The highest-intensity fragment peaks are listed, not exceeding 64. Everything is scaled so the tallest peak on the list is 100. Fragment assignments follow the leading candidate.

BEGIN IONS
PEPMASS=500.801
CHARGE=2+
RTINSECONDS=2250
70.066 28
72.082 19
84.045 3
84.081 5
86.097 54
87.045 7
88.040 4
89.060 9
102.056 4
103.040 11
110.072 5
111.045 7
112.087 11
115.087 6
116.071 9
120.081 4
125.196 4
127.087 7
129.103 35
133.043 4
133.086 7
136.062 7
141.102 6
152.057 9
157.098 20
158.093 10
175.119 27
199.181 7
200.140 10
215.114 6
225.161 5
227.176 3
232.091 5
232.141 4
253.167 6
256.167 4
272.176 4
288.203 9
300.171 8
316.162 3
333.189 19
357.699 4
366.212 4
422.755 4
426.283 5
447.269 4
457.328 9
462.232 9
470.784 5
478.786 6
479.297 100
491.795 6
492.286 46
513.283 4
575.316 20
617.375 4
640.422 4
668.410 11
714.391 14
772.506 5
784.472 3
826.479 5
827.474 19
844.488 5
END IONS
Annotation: y1 +R 175.12; y2 +G 232.14; y3 +T 333.19; y4 +E 462.23; y5 +L 575.32; y6^2 +R 366.21; y7^2 +L 422.76; b1 +(carb)-I 157.10; b3 +LR 426.28; b5 +LE 668.41; b7 +TG 826.48; y1-17 158.09; y2-17 215.11; y3-17 316.16; y6-17 714.39; y6-17^2 357.70; y7-17 827.47; a1 129.10; parent-18^2 491.80; parent-17^2 492.29; imm(E-18) 84.05; imm(L/I) 86.10; imm(E) 102.06; imm(R-17) 112.09
Putative peptide: (carb)-ILRLETGR
Confidence: 85%
Lower-ranked matches: none of these (15%)
Formula: C42H77N15O13
Calculated mass: 999.5825 Da
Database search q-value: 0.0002
Taxon: Candidatus Nitrospira
Residues whose order the peaks leave open: none

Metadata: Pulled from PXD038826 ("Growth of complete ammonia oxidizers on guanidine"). This sample is of Candidatus Nitrospira inopinata origin. Enzyme: trypsin. Instrument = Q Exactive HF; fragmentation = HCD.